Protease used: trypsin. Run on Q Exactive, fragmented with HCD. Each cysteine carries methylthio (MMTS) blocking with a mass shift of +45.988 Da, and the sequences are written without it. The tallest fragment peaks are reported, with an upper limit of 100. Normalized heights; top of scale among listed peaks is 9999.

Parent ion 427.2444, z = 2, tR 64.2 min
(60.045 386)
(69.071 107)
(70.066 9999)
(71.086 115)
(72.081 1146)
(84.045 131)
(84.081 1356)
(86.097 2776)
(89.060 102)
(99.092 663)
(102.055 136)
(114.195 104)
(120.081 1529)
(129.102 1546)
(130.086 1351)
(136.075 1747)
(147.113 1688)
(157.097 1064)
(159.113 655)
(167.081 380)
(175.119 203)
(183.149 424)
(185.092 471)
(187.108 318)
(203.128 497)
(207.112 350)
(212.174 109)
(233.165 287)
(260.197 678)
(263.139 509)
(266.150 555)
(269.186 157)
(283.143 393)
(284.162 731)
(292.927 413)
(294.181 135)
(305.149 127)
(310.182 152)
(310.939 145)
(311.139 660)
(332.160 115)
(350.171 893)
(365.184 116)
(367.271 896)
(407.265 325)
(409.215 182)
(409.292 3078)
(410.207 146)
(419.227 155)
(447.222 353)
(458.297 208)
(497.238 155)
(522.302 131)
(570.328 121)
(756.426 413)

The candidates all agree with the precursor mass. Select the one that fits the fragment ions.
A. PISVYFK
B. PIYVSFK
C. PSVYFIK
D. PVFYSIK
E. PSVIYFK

C, namely PSVYFIK. Matched b and y ion counts: 3 for A, 3 for B, 8 for C, 3 for D and 6 for E.

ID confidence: 99%
Peak assignments:
147.113 → y1
260.197 → y2
407.265 → y3
570.328 → y4
756.426 → y6
185.092 → b2
284.162 → b3
447.222 → b4
129.102 → y1-H2O
130.086 → y1-NH3
167.081 → b2-H2O
266.150 → b3-H2O
157.097 → a2
419.227 → a4
159.113 → int SV-CO
187.108 → int SV
263.139 → int VY
283.143 → int YF-CO
311.139 → int YF
332.160 → int SVY-H2O
350.171 → int SVY
410.207 → int VYF
497.238 → int SVYF
60.045 → immonium S
70.066 → immonium P
72.081 → immonium V
84.081 → immonium K-NH3
86.097 → immonium L/I
120.081 → immonium F
136.075 → immonium Y